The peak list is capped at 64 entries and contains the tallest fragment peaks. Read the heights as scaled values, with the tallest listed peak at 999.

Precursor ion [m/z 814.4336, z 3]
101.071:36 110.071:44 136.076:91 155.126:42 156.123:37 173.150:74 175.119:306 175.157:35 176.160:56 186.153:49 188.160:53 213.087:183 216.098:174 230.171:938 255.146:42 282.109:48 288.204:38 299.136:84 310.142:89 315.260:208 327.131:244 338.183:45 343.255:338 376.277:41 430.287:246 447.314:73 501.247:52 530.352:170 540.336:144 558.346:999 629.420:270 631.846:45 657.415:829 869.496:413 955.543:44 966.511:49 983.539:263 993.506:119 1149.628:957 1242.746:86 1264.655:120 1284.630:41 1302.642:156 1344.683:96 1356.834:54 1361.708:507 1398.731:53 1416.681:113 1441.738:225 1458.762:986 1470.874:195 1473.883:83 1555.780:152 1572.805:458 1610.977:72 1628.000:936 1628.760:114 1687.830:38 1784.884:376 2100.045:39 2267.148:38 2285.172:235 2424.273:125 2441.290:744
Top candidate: [TMT6plex]-LSQVPDNPPDYQK[TMT6plex]YYR - 99%
Formula: C106[13C]8H171N25[15N]2O32
Precursor mass error: -0.1 ppm
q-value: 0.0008
From protein: Lanosterol synthase (LSS, P48449)
Precursor neutral mass: 2440.279 Da
Order not fixed by the main ion series: Y11-K13
Explained peaks:
101.071 36 immonium Q
110.071 44 unassigned
136.076 91 immonium Y
155.126 42 unassigned
156.123 37 unassigned
173.150 74 unassigned
175.119 306 y1
175.157 35 unassigned
176.160 56 unassigned
186.153 49 unassigned
188.160 53 unassigned
213.087 183 internal-PD
216.098 174 internal-SQ
230.171 938 tag ion
255.146 42 unassigned
282.109 48 unassigned
288.204 38 unassigned
299.136 84 unassigned
310.142 89 internal-PPD
315.260 208 a1
327.131 244 internal-PDN
338.183 45 y2
343.255 338 b1
376.277 41 unassigned
430.287 246 b2
447.314 73 unassigned
501.247 52 y3
530.352 170 a3
540.336 144 b3-H2O
558.346 999 b3
629.420 270 a4
631.846 45 unassigned
657.415 829 b4
869.496 413 b6
955.543 44 a7
966.511 49 b7-NH3
983.539 263 b7
993.506 119 unassigned
1149.628 957 y6
1242.746 86 unassigned
1264.655 120 y7
1284.630 41 unassigned
1302.642 156 unassigned
1344.683 96 y8-NH3
1356.834 54 unassigned
1361.708 507 y8
1398.731 53 unassigned
1416.681 113 unassigned
1441.738 225 y9-NH3
1458.762 986 y9
1470.874 195 unassigned
1473.883 83 unassigned
1555.780 152 y10-NH3
1572.805 458 y10
1610.977 72 unassigned
1628.000 936 unassigned
1628.760 114 unassigned
1687.830 38 y11
1784.884 376 y12
2100.045 39 unassigned
2267.148 38 unassigned
2285.172 235 unassigned
2424.273 125 unassigned
2441.290 744 p

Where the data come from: The analysed material came from Homo sapiens. Experimental condition: strain: iPSC line with NKX2-1 GFP and SFTPC tdTomato reporters; material: iPSC-derived alveolar epithelial type 2 cells; genotype: doxycycline-inducible KRAS G12D in AAVS1; extract: whole proteome; tmt mix: doxycycline vs vehicle. Protein digestion was performed with trypsin. Spectra from Q Exactive HF-X. Fragment peaks have been charge-reduced to 1+ wherever their charge could be determined.